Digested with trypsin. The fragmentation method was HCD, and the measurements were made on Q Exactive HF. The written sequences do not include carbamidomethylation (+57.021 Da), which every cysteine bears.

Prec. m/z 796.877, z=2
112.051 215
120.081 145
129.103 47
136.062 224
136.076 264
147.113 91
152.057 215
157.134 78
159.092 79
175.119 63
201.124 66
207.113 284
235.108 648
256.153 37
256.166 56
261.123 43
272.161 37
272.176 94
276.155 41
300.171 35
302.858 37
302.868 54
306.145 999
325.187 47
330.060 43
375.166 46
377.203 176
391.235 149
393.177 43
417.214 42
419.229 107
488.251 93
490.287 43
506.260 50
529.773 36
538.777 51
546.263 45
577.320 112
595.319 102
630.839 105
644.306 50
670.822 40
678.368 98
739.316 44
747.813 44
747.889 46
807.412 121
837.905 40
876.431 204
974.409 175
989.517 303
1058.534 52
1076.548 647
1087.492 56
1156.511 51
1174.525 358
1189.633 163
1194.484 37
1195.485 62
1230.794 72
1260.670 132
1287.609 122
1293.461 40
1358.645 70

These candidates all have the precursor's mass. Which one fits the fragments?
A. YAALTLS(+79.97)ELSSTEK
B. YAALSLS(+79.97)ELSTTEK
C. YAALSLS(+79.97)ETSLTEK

The answer is YAALSLS(+79.97)ETSLTEK, option C.

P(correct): 0.99
Ion assignments: b3 = 306.145; b2 = 235.108; y10-H3PO4 = 1076.548; y10 = 1174.525; y9-H3PO4 = 989.517; a2 = 207.113; Imm-Y = 136.076; y8-H3PO4 = 876.431; y3 = 377.203; y8 = 974.409; y11-H3PO4 = 1189.633; a4 = 391.235; y12-H3PO4 = 1260.670; y11 = 1287.609; y7 = 807.412; y5 = 577.320; b4 = 419.229; y12-H3PO4 2+ = 630.839; y11-H3PO4 2+ = 595.319; y6 = 678.368; b5-H2O = 488.251; y1 = 147.113; y12 = 1358.645; int(LS) = 201.124; y9 = 1087.492; int(AAL) = 256.166; y10-H2O = 1156.511; y10-H3PO4 2+ = 538.777; y11 2+ = 644.306; b5 = 506.260; y1-H2O = 129.103; precursor-H3PO4 2+ = 747.889; y4 = 490.287; y2 = 276.155; y12-H2O 2+ = 670.822; int(ALS) = 272.161